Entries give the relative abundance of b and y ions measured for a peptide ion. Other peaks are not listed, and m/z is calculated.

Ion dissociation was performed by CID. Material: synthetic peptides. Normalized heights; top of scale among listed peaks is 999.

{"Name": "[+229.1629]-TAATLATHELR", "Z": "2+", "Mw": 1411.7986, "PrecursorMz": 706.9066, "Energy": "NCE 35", "mz": [288.203,331.218,402.255,417.246,420.240,473.292,498.787,506.283,541.801,554.305,563.309,574.340,619.851,655.352,687.424,726.389,758.461,839.473,859.509,940.521,996.568,1011.558,1082.595,1125.610,1238.694], "I": [737,999,344,65,98,328,82,65,16,295,999,442,344,213,557,377,410,344,491,524,180,508,688,835,410], "label": ["y2","b1","b2","y3","y7^2","b3","b8^2","y9^2","y10^2","y4","b9^2","b4","b10^2","y5","b5","y6","b6","y7","b7","y8","b8","y9","y10","b9","b10"]}

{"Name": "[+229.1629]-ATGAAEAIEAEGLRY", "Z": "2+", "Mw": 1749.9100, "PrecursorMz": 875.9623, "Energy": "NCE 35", "mz": [301.207,338.182,402.255,451.266,459.276,508.288,530.314,601.351,611.309,637.330,708.367,730.393,785.425,801.430,837.410,914.514,950.494,1021.531,1043.557,1114.594,1150.574,1221.611,1243.637,1292.648,1300.658,1349.670,1413.742,1450.717], "I": [170,30,170,20,160,669,340,330,20,70,889,709,999,729,200,430,160,739,659,180,230,360,589,100,110,320,60,480], "label": ["b1","y2","b2","y3","b3","y4","b4","b5","y11^2","y5","y6","b6","b14^2","b7","y7","b8","y8","y9","b9","b10","y10","y11","b11","y12","b12","y13","b13","y14"]}

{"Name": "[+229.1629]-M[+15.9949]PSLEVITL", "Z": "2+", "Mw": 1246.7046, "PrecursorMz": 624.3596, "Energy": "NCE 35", "mz": [233.150,346.234,377.206,445.302,561.290,574.345,674.374,803.417,871.513,902.485,1015.570], "I": [348,130,43,87,43,130,43,130,43,521,999], "label": ["y2","y3","b1","y4","b3","y5","b4","b5","y8","b6","b7"]}